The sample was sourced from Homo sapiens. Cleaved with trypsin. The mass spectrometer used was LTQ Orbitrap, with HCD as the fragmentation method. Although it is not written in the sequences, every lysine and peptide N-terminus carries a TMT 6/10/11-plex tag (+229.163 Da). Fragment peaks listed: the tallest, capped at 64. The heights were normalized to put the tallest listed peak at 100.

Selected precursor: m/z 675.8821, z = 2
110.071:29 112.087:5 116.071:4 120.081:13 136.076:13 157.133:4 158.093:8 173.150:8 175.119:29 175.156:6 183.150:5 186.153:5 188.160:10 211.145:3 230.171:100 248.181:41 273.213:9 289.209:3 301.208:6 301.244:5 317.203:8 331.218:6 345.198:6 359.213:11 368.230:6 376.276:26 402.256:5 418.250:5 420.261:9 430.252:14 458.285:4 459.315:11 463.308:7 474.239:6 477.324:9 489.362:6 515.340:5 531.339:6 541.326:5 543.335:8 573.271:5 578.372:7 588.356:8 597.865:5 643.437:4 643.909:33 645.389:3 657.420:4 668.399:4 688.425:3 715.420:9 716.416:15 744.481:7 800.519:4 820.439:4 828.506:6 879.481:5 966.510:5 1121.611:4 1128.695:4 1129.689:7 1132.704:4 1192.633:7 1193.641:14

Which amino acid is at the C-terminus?
Arginine, written R.

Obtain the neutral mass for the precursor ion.
The m/z less the proton mass (1.00728), all multiplied by 2, is 1349.750 Da.

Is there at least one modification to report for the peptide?
No.

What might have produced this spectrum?
STLGQYSPLR (prob. 99%)

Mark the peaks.
112.09 → imm(R-NH3)
136.08 → imm(Y)
158.09 → y1-NH3
175.12 → y1
230.17 → intact tag
289.21 → a1
317.20 → b1
368.23 → y3-NH3
418.25 → b2
531.34 → b3
588.36 → b4
688.43 → a5
716.42 → b5
820.44 → y7
879.48 → b6
966.51 → b7

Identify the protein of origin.
Cilia- and flagella-associated protein 97 (CFAP97, Q9P2B7), residues 482 to 491.

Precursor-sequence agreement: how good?
Theory gives m/z 675.8826; the error is then -0.7 ppm.

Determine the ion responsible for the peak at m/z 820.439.
Ion y7 is the peak at m/z 820.439: the last 7 residues (GQYSPLR), charge 1+.